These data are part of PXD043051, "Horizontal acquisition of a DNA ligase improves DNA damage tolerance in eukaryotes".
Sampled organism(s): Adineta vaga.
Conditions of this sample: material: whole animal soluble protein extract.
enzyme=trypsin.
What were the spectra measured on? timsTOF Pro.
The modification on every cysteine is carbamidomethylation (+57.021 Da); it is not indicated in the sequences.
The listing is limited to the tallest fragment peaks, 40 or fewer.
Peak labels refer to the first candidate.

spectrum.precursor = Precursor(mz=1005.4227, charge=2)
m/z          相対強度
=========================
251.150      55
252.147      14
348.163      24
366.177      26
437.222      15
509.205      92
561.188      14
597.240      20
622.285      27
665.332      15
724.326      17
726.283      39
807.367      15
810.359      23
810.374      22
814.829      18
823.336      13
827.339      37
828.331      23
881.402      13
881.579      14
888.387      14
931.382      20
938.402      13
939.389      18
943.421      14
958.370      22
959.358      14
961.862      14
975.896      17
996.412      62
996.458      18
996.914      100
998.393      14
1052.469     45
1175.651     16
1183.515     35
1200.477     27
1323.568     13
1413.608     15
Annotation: 509.205 y_4; 622.285 y_5; 810.359 y_7; 881.402 y_8; 1052.469 y_10; 1183.515 y_11; 1413.608 y_13; 251.150 b_2; 366.177 b_3; 437.222 b_4; 597.240 b_5; 726.283 b_6; 827.339 b_7; 958.370 b_8; 1200.477 b_11; 348.163 b_3-H2O; 996.412 precursor-H2O(2+); 996.914 precursor-NH3(2+)
Best candidate: HLDACETMGNASTICSDK - 0.99
Chemical formula: C78H128N24O32S3; Cleavages seen: 11 of 17; Observed mass: 2008.831 Da; Stretches of unproven order: H1-L2, G9-N10, S12-T13, C15-K18